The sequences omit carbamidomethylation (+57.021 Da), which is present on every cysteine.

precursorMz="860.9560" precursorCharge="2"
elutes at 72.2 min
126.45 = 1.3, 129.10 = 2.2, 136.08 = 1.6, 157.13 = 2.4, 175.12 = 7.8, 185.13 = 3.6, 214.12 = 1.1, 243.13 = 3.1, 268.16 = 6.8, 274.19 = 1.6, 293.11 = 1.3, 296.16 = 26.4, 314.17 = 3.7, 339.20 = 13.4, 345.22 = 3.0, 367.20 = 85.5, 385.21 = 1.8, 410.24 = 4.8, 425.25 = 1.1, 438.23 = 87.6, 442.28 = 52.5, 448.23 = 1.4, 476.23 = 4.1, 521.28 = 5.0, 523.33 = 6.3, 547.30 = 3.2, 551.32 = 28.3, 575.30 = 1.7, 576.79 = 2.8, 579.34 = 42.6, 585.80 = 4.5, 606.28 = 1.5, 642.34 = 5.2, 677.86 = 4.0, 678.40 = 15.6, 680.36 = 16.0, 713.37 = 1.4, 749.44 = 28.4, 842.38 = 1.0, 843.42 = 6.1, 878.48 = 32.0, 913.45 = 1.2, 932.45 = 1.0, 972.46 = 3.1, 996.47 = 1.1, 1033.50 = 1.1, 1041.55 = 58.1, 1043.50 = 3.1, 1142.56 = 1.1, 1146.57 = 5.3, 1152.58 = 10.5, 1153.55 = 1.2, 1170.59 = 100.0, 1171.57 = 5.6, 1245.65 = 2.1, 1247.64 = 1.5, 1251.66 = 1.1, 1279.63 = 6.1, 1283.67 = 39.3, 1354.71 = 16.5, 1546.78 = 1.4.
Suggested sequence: [-17.0265]-QLAAAIEYEAVHPAVR [0.99]
Mods: cyclisation to pyroglutamate on the N-terminus; Formula: C78H121N21O23; Calculated monoisotopic mass: 1719.8944 Da; Matched intensity: 94%; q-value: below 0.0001; Protein match: Chromosome disjunction protein 3 (SMACR_02796, A0A8S9A0Y7); Species: Sordaria macrospora; Stretches of unproven order: Q1-A3
Peak assignments: Y immonium = 136.08, internal LA-CO = 157.13, y1 = 175.12, internal LA = 185.13, internal AAA = 214.12, internal IE = 243.13, a3 = 268.16, y2 = 274.19, internal EY = 293.11, b3 = 296.16, internal AIE = 314.17, a4 = 339.20, y3 = 345.22, b4 = 367.20, internal AAIE = 385.21, a5 = 410.24, y4-NH3 = 425.25, b5 = 438.23, y4 = 442.28, y9++ = 521.28, b6 = 551.32, y10-H2O++ = 576.79, y5 = 579.34, y10++ = 585.80, y11++ = 642.34, y12++ = 677.86, y6 = 678.40, b7 = 680.36, y13++ = 713.37, y7 = 749.44, b8 = 843.42, y8 = 878.48, b9 = 972.46, y9 = 1041.55, b10 = 1043.50, b11 = 1142.56, y10-H2O = 1152.58, y10 = 1170.59, b12 = 1279.63, y11 = 1283.67, y12 = 1354.71, b15 = 1546.78

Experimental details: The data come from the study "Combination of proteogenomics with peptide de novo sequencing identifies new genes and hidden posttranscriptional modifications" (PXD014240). The sample analysed here came from Sordaria macrospora. Digested with trypsin.